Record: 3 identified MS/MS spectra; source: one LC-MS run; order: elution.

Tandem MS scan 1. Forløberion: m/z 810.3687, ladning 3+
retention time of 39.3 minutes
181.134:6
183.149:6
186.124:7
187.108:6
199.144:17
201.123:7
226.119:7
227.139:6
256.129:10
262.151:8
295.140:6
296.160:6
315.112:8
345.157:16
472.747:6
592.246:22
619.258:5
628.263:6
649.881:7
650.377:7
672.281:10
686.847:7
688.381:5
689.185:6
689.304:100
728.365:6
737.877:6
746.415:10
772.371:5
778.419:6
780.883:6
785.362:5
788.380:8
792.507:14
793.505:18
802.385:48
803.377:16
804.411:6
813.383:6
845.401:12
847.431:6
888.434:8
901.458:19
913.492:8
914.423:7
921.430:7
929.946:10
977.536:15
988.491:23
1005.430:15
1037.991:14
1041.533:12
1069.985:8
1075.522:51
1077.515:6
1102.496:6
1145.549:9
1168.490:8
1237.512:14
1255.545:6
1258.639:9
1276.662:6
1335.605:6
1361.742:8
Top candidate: KAVQNSC[Carbamidomethyl]GC[Carbamidomethyl]YSVSSVLPGC[Carbamidomethyl]AER
Certainty: 0.90
Peak assignments:
187.108: int SV
262.151: b5-H2O++
315.112: int PGC[Carbamidomethyl]
345.157: y6++
592.246: y5
619.258: b11-H2O++
628.263: b11++
672.281: y6-NH3
689.304: y6
785.362: y7-NH3
788.380: b7
802.385: y7
845.401: b8
901.458: y8
988.491: y9
1005.430: b9
1075.522: y10
1168.490: b10
1237.512: b11-H2O

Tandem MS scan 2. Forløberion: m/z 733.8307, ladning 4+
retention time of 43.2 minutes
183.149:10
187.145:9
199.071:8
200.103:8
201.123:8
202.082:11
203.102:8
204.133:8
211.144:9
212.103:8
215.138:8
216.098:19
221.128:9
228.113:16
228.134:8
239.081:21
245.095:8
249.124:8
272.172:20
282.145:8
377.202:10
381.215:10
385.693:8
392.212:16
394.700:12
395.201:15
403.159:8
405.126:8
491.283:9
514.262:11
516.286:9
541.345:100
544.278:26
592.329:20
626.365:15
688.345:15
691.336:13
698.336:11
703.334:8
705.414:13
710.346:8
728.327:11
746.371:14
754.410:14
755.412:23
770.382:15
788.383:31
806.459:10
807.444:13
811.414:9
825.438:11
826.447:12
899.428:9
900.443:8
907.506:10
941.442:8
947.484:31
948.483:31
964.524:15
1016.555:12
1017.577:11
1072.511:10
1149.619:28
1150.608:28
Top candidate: AYYGNYGGYYFDYWGQGTTLTVSSAK
Certainty: 0.90
Peak assignments:
201.123: y2-NH3
392.212: y4
491.283: y5
592.329: y6
705.414: y7
806.459: y8
907.506: y9
964.524: y10
1072.511: y19++
1149.619: y12

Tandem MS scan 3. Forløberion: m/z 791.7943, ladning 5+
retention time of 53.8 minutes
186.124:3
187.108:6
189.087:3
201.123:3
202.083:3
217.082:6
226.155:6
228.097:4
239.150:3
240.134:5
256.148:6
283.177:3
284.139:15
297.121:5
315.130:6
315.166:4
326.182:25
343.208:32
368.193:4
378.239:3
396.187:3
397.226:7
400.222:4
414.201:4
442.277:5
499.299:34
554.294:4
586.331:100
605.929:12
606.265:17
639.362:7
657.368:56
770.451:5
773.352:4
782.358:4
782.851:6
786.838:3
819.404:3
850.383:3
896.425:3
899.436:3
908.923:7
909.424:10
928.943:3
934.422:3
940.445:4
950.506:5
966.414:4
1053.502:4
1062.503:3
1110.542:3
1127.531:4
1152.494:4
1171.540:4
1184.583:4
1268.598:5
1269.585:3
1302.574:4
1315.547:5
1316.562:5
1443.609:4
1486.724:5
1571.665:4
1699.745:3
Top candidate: ASSSVSYM[Oxidation]HWYQQKPGSSPKPWIYATSNLASGVPAR
Certainty: 0.90
Peak assignments:
187.108: int SV
189.087: int TS
202.083: int SN
226.155: int KP
228.097: b3-H2O
283.177: int KPG
284.139: int PW
315.130: b4-H2O
315.166: int SNL
326.182: y3-NH3
343.208: y3
397.226: int PWI
400.222: int SSPK
414.201: b5-H2O
442.277: y4
499.299: y5
554.294: int PGSSPK
586.331: y6
606.265: int WYQQ
639.362: y7-H2O
657.368: y7
770.451: y8
850.383: b14++
966.414: b9
1062.503: b28+++
1152.494: b10
1268.598: b22++
1315.547: b11
1443.609: b12
1571.665: b13
1699.745: b14

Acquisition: Protein digestion was performed with trypsin. Data were collected with HCD fragmentation on Q Exactive.